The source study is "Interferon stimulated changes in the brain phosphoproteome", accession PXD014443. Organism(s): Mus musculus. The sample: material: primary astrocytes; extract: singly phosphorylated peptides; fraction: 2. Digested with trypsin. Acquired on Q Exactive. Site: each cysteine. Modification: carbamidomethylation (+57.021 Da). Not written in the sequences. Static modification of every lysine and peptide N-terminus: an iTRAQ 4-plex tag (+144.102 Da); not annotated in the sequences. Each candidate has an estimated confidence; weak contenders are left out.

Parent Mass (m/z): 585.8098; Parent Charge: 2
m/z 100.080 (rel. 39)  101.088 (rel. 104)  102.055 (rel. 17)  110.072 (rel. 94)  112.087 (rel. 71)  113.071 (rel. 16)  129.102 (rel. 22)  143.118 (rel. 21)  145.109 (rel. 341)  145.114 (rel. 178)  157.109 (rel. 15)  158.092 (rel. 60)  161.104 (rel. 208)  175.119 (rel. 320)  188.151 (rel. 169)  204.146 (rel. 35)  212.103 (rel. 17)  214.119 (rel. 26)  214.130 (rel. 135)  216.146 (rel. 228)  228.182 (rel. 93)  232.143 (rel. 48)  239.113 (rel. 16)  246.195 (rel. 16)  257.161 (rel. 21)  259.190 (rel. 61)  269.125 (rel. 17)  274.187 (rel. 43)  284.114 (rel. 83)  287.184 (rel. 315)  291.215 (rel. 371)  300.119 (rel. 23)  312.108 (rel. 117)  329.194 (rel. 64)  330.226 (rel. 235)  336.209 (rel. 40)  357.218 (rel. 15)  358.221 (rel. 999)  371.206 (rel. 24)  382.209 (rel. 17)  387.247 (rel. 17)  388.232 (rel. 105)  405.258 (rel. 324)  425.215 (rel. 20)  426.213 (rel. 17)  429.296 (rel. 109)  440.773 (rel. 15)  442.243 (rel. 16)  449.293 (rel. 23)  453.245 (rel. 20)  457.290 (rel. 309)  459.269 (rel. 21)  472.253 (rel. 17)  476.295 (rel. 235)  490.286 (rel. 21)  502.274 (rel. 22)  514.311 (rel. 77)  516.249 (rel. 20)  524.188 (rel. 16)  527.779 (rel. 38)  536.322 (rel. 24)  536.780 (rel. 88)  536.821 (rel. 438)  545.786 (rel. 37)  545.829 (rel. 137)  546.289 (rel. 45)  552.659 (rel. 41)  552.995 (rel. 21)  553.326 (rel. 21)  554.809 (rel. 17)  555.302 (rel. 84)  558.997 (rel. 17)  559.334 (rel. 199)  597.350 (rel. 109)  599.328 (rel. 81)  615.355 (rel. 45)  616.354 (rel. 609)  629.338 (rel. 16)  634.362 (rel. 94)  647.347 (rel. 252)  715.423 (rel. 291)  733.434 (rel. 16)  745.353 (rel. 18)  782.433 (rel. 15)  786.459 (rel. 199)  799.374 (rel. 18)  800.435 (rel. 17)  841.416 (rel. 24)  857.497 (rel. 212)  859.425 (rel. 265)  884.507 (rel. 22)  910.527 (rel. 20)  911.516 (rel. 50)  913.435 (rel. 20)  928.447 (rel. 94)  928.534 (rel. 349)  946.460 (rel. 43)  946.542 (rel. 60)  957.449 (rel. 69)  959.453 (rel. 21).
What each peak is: 291.22 y(1)+ | 405.26 y(2)+ | 476.30 y(3)+ | 216.15 b(1)+ | 287.18 b(2)+ | 358.22 b(3)+ | 457.29 b(4)+ | 514.31 b(5)+ | 274.19 y(1)-NH3+ | 387.25 y(2)-H2O+ | 388.23 y(2)-NH3+ | 459.27 y(3)-NH3+ | 559.33 y(4)-H3PO4+ | 616.35 y(5)-H3PO4+ | 715.42 y(6)-H3PO4+ | 786.46 y(7)-H3PO4+ | 857.50 y(8)-H3PO4+ | 597.35 b(6)-H3PO4+ | 782.43 b(8)-H3PO4+ | 188.15 a(1)+ | 259.19 a(2)+ | 330.23 a(3)+ | 429.30 a(4)+ | 536.82 precursor-H3PO4++ | 145.11 cleaved tag
Match: AAAVGT[Phospho]ANK
Certainty: 99%
PTMs: phosphorylation on T6; Elemental formula: C41[13C]6H84N13[15N]2O17P; Calculated mass: 1169.6049 Da; Error: +0.1 ppm; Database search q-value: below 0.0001; Protein's organism: Mus musculus; Neutral mass: 1169.605 Da; Order not fixed by the main ion series: none